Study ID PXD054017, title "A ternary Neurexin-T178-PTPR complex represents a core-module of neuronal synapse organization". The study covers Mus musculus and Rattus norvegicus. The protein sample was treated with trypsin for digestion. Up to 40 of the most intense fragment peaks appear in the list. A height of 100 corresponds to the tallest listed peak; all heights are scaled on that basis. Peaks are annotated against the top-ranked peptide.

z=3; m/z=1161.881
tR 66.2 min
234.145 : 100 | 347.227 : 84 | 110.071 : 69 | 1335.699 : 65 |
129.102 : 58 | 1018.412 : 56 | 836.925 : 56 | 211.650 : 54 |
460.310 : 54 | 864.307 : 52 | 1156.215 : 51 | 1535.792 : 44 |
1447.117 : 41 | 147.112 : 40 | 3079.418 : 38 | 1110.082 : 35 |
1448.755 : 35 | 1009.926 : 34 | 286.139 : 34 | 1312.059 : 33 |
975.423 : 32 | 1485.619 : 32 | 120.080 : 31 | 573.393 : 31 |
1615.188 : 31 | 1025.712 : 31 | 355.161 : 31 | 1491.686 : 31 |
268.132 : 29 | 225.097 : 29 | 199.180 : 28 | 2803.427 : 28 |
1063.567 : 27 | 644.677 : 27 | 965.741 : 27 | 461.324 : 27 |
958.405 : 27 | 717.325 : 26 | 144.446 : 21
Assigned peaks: {"y1": 147.112, "y2": 234.145, "y3": 347.227, "y4": 460.310, "y5": 573.393, "y11": 1063.567, "y15": 1335.699, "y16": 1448.755, "y17": 1535.792, "y18++": 836.925, "y23++": 1110.082, "y29++": 1491.686, "b2": 286.139, "b7": 864.307, "b17++": 1018.412, "b2-H2O": 268.132, "b3-H2O": 355.161, "b17-NH3++": 1009.926, "b28-H2O++": 1447.117, "a1": 129.102, "parent-NH3+++": 1156.215, "int(HS)": 225.097, "imm(H)": 110.071, "imm(F)": 120.080}
Leading candidate: [Formyl]-KESESC[Carbamidomethyl]DC[Carbamidomethyl]LQGFQLTHSLGGGTGSGMGTLLISK - very weak
Neutral mass: 3482.621 Da